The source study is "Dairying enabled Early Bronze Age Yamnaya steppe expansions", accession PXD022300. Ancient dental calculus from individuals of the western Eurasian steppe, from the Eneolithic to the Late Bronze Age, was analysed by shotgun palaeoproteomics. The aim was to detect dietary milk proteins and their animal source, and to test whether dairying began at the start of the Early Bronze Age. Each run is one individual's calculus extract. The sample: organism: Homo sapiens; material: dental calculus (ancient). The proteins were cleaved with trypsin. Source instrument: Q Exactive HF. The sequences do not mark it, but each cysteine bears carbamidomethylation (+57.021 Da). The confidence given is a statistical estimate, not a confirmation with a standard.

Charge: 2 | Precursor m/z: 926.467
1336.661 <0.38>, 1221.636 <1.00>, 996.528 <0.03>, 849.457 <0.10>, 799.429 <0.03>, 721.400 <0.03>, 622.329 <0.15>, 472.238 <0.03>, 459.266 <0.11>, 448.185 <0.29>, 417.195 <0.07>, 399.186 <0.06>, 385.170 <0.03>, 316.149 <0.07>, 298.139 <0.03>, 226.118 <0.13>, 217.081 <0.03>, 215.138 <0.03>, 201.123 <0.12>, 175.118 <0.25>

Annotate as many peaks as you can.
y1 +R 175.12, y5 459.27, y6 +Y 622.33, y7 +V 721.40, y8 +Q 849.46, y9 +F 996.53, y11 +PQ 1221.64, y12 +D 1336.66, b2 +LS 201.12, b3 +D 316.15, b4 +T 417.20, b3-18 298.14, b4-18 399.19, int. DT 217.08, int. PQ 226.12

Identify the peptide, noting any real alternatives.
LSDTVDPQFQVYGGGIR
Probability correct: 99%
Lower-ranked matches: -

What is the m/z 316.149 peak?
It is b3 at m/z 316.149: the first 3 residues (LSD), charge 1+.

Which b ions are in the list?
b2, b3 and b4.

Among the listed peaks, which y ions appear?
y1, y5, y6, y7, y8, y9, y11 and y12.

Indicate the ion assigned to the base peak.
The peak at m/z 1221.636 is the ion y11, which here means the last 11 residues (PQFQVYGGGIR), charge 1+.